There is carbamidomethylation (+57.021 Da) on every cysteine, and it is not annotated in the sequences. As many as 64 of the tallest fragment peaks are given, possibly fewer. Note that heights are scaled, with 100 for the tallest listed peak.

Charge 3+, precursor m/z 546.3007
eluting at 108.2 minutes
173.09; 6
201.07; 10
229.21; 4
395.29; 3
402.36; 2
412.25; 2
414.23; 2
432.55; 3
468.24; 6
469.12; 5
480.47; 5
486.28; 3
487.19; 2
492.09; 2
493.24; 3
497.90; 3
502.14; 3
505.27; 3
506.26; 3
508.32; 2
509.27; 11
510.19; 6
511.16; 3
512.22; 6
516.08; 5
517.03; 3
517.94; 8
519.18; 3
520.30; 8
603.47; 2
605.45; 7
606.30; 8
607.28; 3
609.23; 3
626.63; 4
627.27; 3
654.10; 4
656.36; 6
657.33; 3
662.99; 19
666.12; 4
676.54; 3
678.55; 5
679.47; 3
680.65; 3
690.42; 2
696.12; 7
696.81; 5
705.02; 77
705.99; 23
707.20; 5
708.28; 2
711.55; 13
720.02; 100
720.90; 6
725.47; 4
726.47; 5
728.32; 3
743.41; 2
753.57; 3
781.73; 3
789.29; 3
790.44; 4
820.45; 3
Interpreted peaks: a2+ (201.07) | b2+ (229.21) | y3+ (395.29) | y4+ (509.27) | y5+ (656.36) | y5+ isotope (657.33) | y12++ (705.02) | y6+ (743.41)
Sequence: DIGVK(+8.01)PEFSFNIPR(+10.01)
Confidence: confident, 99%
Other possibilities: none
Modifications: a heavy SILAC label on K5 and a heavy SILAC label on R14; Theoretical neutral mass: 1635.8740 Da; Share of listed intensity explained: 25%; Backbone bonds with an ion: 5 of 13; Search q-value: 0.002; Protein match: Ankyrin repeat domain-containing protein 27 (ANKRD27, Q96NW4); Protein's organism: Homo sapiens; Precursor neutral mass: 1635.880 Da; Residues whose order the peaks leave open: D1-I2, G3-F8, I12-R14

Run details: The sample material stems from Homo sapiens. Sample conditions: strain: RPE-1; material: cell lysate; extract: GFP nanotrap immunoprecipitation; silac channels: GFP (light), GFP-SNX3 (medium), GFP-SNX12 (heavy). Proteins were cut into peptides with trypsin. Run on LTQ Orbitrap Velos, fragmented with CID. Fragment masses are of low resolution, good to about 0.5 m/z.